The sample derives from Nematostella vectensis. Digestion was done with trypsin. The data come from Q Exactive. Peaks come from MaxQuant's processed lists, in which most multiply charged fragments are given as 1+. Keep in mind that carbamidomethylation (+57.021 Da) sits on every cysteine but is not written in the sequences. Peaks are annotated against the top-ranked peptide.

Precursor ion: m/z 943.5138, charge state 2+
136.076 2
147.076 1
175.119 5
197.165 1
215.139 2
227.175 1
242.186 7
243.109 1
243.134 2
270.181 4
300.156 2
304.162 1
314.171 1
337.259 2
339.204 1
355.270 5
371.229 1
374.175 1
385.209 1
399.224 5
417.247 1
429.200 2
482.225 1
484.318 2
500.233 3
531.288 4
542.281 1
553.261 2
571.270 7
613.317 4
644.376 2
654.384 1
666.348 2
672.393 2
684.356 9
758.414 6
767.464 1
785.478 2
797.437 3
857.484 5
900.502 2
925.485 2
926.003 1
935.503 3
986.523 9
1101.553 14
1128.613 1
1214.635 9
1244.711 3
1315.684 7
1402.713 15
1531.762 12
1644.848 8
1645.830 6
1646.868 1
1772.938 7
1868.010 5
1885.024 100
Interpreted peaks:
ion	m/z
y1 +R	175.12
y2 +E	304.16
y3 +L	417.25
y4 +N	531.29
y5 +L	644.38
y6 +N	758.41
y7 +V	857.48
y8 +E	986.52
y9 +D	1101.55
y10 +L	1214.64
y11 +T	1315.68
y12 +S	1402.71
y13 +E	1531.76
y14 +L	1644.85
y15 +K	1772.94
b2 +LK	242.19
b3 +L	355.27
b4 +E	484.32
b6 +ST	672.39
b7 +L	785.48
b8 +D	900.50
b10 +EV	1128.61
y9-H2O++	542.28
b3-H2O	337.26
b6-H2O	654.38
b7-H2O	767.46
b11-NH3++	613.32
internal-TL	215.14
internal-LE	243.13
internal-KLE	371.23
Candidates, best first: {"LKLESTLDEVNLNLER": "99%"}
Theoretical neutral mass: 1885.0157 Da; Precursor mass error: -1.4 ppm; Matched intensity: 45%; Cleavages seen: 15 of 15; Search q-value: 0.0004; Species: Nematostella vectensis; Precursor neutral mass: 1885.013 Da; Stretches of unproven order: none